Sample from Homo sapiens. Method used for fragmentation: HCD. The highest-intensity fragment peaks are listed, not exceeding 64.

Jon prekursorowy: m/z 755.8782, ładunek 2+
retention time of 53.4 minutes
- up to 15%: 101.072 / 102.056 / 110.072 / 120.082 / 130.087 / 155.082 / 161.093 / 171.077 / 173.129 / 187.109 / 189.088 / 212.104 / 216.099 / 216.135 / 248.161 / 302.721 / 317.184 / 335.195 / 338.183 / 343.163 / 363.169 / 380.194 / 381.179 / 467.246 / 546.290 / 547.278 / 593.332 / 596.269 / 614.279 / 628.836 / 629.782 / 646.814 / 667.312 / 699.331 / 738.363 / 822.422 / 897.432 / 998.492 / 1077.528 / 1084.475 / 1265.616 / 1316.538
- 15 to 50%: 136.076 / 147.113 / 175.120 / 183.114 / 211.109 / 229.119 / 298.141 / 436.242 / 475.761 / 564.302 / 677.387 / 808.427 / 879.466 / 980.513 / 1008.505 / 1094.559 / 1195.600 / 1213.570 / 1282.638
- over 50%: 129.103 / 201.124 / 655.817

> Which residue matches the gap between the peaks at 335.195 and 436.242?
Taking the difference yields 101.047, in agreement with threonine (T), residue mass 101.048.

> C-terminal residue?
It is threonine (T).

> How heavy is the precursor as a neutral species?
Multiplying (m/z − 1.00728) by 2 gives a neutral mass of 1509.742 Da.

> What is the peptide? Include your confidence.
EVSTNTAMIQTSKT
Match confidence: 0.99

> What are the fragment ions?
y2+ 248.161; y3+ 335.195; y4+ 436.242; y5+ 564.302; y6+ 677.387; y7+ 808.427; y8+ 879.466; y9+ 980.513; y10+ 1094.559; y11+ 1195.600; y12+ 1282.638; b2+ 229.119; y3-H2O+ 317.184; y5-H2O+ 546.290; y5-NH3+ 547.278; y10-NH3+ 1077.528; y12-NH3+ 1265.616; b2-H2O+ 211.109; b3-H2O+ 298.141; b6-H2O+ 614.279; a1+ 102.056; a2+ 201.124; ST-CO internal 161.093; ST-H2O internal 171.077; VS internal 187.109; ST internal 189.088; TN internal 216.099; SK internal 216.135; immonium Q 101.072

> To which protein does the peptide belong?
Keratin, type I cytoskeletal 13 (KRT13, P13646), residues 306 to 319.

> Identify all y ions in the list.
y2, y3, y4, y5, y6, y7, y8, y9, y10, y11 and y12.

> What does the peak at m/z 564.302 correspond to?
m/z 564.302 represents y5+, namely the last 5 residues (QTSKT), charge 1+.

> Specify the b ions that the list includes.
b2.